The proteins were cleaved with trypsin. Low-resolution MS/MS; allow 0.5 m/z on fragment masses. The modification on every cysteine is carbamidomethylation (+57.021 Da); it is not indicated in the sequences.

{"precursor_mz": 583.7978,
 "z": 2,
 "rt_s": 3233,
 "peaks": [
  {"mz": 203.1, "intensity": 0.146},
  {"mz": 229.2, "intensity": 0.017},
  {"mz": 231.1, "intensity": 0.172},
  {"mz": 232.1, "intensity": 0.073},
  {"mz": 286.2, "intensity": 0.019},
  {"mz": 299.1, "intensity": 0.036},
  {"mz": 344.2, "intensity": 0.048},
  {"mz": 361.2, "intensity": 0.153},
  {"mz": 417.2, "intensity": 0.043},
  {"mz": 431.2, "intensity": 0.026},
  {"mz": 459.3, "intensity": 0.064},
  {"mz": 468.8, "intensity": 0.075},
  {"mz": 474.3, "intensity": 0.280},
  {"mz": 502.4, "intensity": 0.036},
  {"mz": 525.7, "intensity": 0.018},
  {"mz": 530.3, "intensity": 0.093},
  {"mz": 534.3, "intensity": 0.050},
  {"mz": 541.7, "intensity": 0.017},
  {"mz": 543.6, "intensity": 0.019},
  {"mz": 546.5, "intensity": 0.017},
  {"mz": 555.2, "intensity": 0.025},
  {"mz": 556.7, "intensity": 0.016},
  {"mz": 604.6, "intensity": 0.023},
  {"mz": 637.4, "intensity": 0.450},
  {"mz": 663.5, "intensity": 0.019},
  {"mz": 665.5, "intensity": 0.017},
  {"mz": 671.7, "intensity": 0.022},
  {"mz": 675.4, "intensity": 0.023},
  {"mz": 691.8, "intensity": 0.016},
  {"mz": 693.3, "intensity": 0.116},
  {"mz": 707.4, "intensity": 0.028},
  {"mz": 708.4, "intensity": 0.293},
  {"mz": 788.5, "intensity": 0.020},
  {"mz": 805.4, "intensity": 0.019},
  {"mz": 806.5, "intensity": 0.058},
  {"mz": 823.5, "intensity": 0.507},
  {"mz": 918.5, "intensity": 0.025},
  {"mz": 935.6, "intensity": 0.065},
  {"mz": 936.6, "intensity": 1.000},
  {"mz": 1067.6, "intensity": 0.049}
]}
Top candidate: unassigned
Observed mass: 1165.581 Da